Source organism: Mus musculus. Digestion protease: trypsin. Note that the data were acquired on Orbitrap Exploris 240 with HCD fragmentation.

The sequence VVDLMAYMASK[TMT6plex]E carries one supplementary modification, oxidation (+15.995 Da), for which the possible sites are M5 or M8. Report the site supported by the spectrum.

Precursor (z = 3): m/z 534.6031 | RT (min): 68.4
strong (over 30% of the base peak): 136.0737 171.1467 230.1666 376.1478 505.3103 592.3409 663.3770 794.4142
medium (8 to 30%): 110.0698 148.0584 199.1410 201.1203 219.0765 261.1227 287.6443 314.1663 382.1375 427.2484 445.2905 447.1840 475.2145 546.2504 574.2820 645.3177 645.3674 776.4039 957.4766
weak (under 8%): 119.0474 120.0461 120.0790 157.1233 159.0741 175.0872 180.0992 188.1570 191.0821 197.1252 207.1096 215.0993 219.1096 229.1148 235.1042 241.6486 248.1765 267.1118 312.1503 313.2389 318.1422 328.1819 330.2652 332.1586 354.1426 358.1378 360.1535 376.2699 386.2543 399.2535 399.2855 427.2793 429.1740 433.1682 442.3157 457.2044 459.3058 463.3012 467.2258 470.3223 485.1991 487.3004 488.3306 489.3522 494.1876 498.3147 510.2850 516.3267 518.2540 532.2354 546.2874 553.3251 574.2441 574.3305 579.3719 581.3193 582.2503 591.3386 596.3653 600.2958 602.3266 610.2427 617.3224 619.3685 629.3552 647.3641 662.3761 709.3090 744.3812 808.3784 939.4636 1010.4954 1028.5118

The modification sits at M5, so the peptide is VVDLM[Oxidation]AYMASK[TMT6plex]E. The modification must be on M5, not on M8, to fit b_5 at 574.2820, b_6 at 645.3177 and y_5 at 794.4142.

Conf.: 99%
Peak assignments: y_1 148.0584, y_2 505.3103, y_3 592.3409, y_4 663.3770, y_5 794.4142, y_6 957.4766, y_7 1028.5118, b_2 199.1410, b_3 314.1663, b_4 427.2484, b_5 574.2820, b_6 645.3177, b_7 808.3784, y_2-H2O 487.3004, y_3-H2O 574.3305, y_4-H2O 645.3674, y_5-H2O 776.4039, y_6-H2O 939.4636, y_7-H2O 1010.4954, b_5-CH4SO 510.2850, b_6-CH4SO 581.3193, b_7-CH4SO 744.3812, a_2 171.1467, a_4 399.2535, a_5 546.2874, a_6 617.3224, int. AS 159.0741, int. M[Oxidation]A-CO 191.0821, int. DL-CO 201.1203, int. AY-CO 207.1096, int. VD 215.0993, int. M[Oxidation]A 219.0765, int. DL 229.1148, int. AY 235.1042, int. LM[Oxidation] 261.1227, int. VDL 328.1819, int. LM[Oxidation]A 332.1586, int. DLM[Oxidation] 376.1478, int. M[Oxidation]AY 382.1375, int. SK[TMT6plex]-H2O 427.2793, int. SK[TMT6plex] 445.2905, int. DLM[Oxidation]A 447.1840, int. VDLM[Oxidation] 475.2145, int. ASK[TMT6plex]-H2O 498.3147, int. ASK[TMT6plex] 516.3267, int. MASK[TMT6plex] 647.3641, imm Y 136.0737, tag ion 230.1666